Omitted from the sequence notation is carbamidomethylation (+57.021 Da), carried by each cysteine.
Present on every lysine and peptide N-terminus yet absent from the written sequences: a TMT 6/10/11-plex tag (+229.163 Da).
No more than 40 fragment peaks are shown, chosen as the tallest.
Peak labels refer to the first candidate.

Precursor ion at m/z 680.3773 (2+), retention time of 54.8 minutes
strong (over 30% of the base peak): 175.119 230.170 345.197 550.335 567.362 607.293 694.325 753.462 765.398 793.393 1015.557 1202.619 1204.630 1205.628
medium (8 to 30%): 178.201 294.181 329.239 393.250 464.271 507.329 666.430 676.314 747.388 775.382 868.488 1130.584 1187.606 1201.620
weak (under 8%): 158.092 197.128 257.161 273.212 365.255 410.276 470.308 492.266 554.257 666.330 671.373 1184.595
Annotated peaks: y1 (175.12); y4 (470.31); y5 (567.36); y6 (666.43); y7 (753.46); y8 (868.49); y9 (1015.56); b1 (345.20); b2 (492.27); b3 (607.29); b4 (694.33); b5 (793.39); y1-NH3 (158.09); y2-NH3 (257.16); y5-NH3 (550.34); b4-H2O (676.31); b5-H2O (775.38); a2 (464.27); a4 (666.33); a5 (765.40); prec-H2O++ (671.37); internal VP (197.13); internal VPP (294.18); internal VPPV (393.25); intact tag (230.17)
Best candidate: DFDSVPPVVR
Conf.: 99%
Lower-ranked matches: none
Modifications: only the fixed ones
Bonds covered: 7 of 9
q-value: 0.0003
Protein's organism: Mus musculus
Measured neutral mass: 1358.740 Da
Residues whose order the peaks leave open: P7-V9

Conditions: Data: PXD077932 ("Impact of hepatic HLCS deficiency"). Organism: Mus musculus. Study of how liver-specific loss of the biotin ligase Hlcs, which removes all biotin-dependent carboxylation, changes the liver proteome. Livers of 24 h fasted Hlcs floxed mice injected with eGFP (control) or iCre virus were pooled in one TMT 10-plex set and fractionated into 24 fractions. Recorded for this sample: run type: fraction series; material: liver; genotype: Hlcs floxed; time: 24 h fasted; tmt mix: eGFP-injected control and iCre-injected Hlcs liver knockout; fraction: 16. Proteolytic enzyme: trypsin. Instrument: Orbitrap Fusion Lumos; fragmentation: HCD.